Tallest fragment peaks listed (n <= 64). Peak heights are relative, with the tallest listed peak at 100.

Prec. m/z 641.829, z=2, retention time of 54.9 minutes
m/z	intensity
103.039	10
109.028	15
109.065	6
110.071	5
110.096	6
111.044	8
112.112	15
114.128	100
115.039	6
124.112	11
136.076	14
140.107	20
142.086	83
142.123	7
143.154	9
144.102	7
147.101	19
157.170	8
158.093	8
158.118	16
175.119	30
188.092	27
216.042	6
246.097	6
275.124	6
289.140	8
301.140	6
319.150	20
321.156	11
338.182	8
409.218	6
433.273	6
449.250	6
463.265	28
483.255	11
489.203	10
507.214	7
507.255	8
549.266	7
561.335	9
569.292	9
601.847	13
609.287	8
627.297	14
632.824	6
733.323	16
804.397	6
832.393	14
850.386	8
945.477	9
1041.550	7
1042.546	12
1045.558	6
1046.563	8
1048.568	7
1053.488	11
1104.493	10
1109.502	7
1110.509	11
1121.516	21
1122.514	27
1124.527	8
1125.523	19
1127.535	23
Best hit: [+304.2071]-QGY[+79.9663]VIYR
Estimated probability: 90%
Bond coverage: 5 of 6
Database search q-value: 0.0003
Protein match: Large ribosomal subunit protein eL15 (RPL15, P61313)
Position in protein: 57-63
Protein's organism: Homo sapiens
Fragment assignments: 136.076 = immonium Y; 158.093 = y1-NH3; 175.119 = y1; 216.042 = immonium Y(ph); 321.156 = y2-NH3; 338.182 = y2; 433.273 = b1; 632.824 = prec-H2O++; 733.323 = b3; 804.397 = a4; 832.393 = b4; 850.386 = y6; 945.477 = b5

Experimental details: Organism of origin: Homo sapiens. The proteins had been digested by trypsin. The peptide ions were fragmented by HCD; the mass spectrometer was Orbitrap Exploris 480.